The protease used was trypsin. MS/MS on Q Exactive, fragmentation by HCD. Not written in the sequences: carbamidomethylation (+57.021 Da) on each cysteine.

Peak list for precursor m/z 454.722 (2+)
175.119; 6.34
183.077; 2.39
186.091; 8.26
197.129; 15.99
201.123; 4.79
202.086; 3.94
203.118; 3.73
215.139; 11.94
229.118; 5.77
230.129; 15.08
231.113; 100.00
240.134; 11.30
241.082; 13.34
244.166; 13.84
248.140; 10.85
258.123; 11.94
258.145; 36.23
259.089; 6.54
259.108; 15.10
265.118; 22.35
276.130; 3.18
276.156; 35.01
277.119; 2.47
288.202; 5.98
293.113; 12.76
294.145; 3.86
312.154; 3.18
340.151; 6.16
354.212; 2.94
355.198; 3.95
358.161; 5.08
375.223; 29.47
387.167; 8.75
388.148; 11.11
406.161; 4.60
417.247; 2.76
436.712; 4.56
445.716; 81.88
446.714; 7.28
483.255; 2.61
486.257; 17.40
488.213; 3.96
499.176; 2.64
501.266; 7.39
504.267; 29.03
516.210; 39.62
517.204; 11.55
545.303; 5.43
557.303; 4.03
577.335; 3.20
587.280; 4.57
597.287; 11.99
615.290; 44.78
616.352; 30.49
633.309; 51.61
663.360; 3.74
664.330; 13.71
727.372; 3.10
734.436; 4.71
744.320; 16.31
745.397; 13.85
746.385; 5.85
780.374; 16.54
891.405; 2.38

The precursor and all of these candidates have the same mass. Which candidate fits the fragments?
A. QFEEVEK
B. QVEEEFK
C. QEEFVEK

A

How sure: 99%
Annotated peaks: 201.123 -> EV-CO internal | 229.118 -> EV internal | 248.140 -> a2 | 258.123 -> b2-H2O | 258.145 -> y2-H2O | 259.108 -> b2-NH3 | 276.130 -> b2 | 276.156 -> y2 | 277.119 -> FE internal | 340.151 -> EEV-H2O internal | 358.161 -> EEV internal | 375.223 -> y3 | 387.167 -> b3-H2O | 388.148 -> b3-NH3 | 406.161 -> FEE internal | 445.716 -> precursor-H2O++ | 486.257 -> y4-H2O | 504.267 -> y4 | 516.210 -> b4-H2O | 615.290 -> y5-H2O | 633.309 -> y5 | 744.320 -> b6-H2O | 780.374 -> y6